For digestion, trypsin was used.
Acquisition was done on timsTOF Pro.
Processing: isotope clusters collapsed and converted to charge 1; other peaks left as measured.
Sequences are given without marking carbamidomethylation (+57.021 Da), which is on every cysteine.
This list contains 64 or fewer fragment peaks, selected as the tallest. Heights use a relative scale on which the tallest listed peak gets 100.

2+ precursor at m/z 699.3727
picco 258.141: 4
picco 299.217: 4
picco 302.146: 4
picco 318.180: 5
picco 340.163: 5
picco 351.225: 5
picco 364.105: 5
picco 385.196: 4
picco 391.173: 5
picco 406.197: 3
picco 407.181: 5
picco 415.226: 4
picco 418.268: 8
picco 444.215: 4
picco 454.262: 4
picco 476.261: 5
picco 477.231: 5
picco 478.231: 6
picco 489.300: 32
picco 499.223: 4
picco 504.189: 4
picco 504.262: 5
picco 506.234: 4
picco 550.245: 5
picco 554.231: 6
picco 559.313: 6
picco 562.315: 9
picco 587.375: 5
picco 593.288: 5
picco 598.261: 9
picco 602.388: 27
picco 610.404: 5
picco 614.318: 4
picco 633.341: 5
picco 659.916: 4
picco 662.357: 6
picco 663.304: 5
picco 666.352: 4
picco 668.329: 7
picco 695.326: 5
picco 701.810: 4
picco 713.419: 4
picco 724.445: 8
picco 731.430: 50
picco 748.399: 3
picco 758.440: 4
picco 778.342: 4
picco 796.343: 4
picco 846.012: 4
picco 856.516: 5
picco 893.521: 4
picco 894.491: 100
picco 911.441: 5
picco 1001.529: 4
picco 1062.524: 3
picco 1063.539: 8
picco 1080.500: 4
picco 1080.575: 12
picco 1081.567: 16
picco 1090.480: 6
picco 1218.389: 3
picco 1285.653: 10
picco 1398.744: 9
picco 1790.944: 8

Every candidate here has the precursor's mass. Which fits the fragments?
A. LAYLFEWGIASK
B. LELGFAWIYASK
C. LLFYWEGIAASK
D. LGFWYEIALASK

(D)
Count the b and y ions that match: 1 for A, 0 for B, 1 for C and 9 for D.

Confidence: confident
Assigned peaks:
418.268,y4
489.300,y5
602.388,y6
731.430,y7
894.491,y8
1080.575,y9
614.318,y10++
318.180,b3
504.262,b4
713.419,y7-H2O
1063.539,y9-NH3
778.342,b6-H2O
406.197,int(YEI)
477.231,int(YEIA)